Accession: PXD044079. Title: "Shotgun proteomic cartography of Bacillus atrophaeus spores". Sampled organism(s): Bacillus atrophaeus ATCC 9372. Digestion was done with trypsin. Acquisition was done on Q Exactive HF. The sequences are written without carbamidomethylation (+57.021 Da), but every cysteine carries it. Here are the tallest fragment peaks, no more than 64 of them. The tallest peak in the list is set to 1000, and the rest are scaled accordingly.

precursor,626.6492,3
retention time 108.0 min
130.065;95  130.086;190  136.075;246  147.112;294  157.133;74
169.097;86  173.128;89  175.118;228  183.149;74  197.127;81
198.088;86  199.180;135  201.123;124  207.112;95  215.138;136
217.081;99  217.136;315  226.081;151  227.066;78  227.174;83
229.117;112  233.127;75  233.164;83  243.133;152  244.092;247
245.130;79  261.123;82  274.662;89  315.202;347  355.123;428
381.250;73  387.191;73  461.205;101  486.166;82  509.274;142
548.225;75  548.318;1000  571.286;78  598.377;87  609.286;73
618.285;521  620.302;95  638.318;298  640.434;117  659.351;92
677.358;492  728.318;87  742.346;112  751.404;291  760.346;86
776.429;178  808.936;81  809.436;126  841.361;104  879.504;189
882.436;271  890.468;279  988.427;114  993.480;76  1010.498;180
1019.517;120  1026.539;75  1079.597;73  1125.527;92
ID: MLSEIGEVENVEPYIR
Confidence in the match: 99%
Chemical formula: C82H132N20O28S
Monoisotopic mass: 1876.9241 Da
Precursor error: +0.9 ppm
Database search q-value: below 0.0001
Protein: Citrate synthase (BATR1942_12355, A0ABM5LZZ4)
Residues: 228-243
Taxon: Bacillus atrophaeus
Marked peaks: {"548.318": "y4", "677.358": "y5", "217.136": "a2", "890.468": "y7", "136.075": "Imm-Y", "175.118": "y1", "776.429": "y6", "1019.517": "y8", "742.346": "b7-H2O", "461.205": "b4", "659.351": "y5-H2O", "274.662": "y4^2", "760.346": "b7", "245.130": "b2"}